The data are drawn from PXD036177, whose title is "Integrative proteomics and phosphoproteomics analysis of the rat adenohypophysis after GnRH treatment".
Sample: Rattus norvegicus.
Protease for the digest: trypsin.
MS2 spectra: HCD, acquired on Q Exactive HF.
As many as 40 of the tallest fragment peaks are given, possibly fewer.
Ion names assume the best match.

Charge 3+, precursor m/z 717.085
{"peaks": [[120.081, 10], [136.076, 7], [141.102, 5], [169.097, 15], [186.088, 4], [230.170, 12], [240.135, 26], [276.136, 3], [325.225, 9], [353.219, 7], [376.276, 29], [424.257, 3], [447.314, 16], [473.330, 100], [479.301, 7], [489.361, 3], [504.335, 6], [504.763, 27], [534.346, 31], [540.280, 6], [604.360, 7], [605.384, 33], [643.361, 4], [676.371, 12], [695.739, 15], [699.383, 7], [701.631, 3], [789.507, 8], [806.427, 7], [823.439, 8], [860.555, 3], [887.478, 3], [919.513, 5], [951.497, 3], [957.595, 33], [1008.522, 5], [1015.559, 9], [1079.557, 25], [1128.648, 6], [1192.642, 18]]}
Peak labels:
376.276 y1+ +K[TMT6plex]
447.314 y2+ +A
534.346 y3+ +S
605.384 y4+ +A
789.507 y6+ +AI
957.595 y8+ +PA
479.301 y8++
676.371 b3+ +[TMT6plex]-M[Oxidation]LW
823.439 b4+ +F
951.497 b5+ +Q
1008.522 b6+ +G
1079.557 b7+ +A
1192.642 b8+ +I
1015.559 b7-CH4SO+
1128.648 b8-CH4SO+
141.102 int. PA-CO
169.097 int. PA
186.088 int. QG
240.135 int. PAA
276.136 int. FQ
353.219 int. AIPA
424.257 int. PAAIA
120.081 immonium F
230.170 cleaved tag
Best candidate: [TMT6plex]-M[Oxidation]LWFQGAIPAAIASAK[TMT6plex]
Conf.: 0.99
Not ruled out: none
Modifications: a TMT 6/10/11-plex tag on the N-terminus, oxidation on M1 and a TMT 6/10/11-plex tag on K16
Backbone bonds with an ion: 11 of 15
From protein: UBX domain-containing protein 4 (Ubxn4, Q5HZY0)
Organism: Rattus norvegicus
Precursor neutral mass: 2148.233 Da
Residues whose order the peaks leave open: M1-W3, P9-A10, A11-I12